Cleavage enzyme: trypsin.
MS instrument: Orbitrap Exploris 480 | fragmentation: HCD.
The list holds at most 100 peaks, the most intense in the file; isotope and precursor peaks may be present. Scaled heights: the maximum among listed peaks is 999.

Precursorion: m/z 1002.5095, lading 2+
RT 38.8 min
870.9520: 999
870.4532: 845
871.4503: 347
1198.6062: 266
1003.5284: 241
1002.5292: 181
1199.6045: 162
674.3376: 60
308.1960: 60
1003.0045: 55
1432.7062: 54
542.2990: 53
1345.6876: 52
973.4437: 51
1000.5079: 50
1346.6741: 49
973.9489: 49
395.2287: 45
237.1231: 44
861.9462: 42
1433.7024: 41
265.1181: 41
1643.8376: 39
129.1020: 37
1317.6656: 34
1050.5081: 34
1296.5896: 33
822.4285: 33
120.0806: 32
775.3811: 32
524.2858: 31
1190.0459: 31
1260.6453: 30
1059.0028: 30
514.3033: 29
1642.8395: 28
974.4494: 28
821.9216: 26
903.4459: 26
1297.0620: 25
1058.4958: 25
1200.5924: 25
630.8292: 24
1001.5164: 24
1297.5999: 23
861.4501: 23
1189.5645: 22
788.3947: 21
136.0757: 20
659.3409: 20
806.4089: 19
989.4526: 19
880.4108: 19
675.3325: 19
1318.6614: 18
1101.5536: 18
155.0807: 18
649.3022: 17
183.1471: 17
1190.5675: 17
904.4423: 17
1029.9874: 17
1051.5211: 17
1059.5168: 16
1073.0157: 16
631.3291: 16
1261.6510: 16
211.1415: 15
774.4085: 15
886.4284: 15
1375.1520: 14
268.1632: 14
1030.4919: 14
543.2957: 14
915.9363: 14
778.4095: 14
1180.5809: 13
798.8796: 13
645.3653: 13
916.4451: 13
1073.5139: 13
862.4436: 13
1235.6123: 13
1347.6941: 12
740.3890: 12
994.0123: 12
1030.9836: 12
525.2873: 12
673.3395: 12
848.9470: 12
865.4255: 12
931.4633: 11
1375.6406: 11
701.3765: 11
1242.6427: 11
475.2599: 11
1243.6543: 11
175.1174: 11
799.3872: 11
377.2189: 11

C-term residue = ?
Residue: arginine (R).

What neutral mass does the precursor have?
Neutral mass: 2003.004 Da; formula: (m/z − 1.00728) × 2.

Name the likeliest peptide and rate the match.
  TYPPLSFPTPEEAVTAAGR (99%)

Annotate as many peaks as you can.
120.0806 -> imm(F), 136.0757 -> imm(Y), 175.1174 -> y1, 183.1471 -> internal-PL-CO, 211.1415 -> internal-PL, 237.1231 -> a2, 265.1181 -> b2, 308.1960 -> internal-PPL, 395.2287 -> internal-PPLS, 475.2599 -> y5, 542.2990 -> internal-PPLSF, 645.3653 -> y7, 659.3409 -> b6, 673.3395 -> y13^2+, 774.4085 -> y8, 778.4095 -> a7, 788.3947 -> b7-H2O, 806.4089 -> b7, 821.9216 -> y16^2+, 822.4285 -> y16^2+ 13C, 861.4501 -> y17-H2O^2+, 861.9462 -> y17-NH3^2+, 862.4436 -> y17-NH3^2+ 13C, 870.4532 -> y17^2+, 870.9520 -> y17^2+ 13C, 871.4503 -> y17^2+ 13C2, 886.4284 -> y9-NH3, 903.4459 -> b8, 904.4423 -> b8 13C, 1000.5079 -> y10, 1001.5164 -> y10 13C, 1101.5536 -> b10, 1180.5809 -> y12-H2O, 1198.6062 -> y12, 1199.6045 -> y12 13C, 1345.6876 -> y13, 1432.7062 -> y14, 1433.7024 -> y14 13C, 1642.8395 -> y16, 1643.8376 -> y16 13C

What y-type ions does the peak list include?
y1, y5, y7, y8, y10, y12, y13, y14, y16 and y17.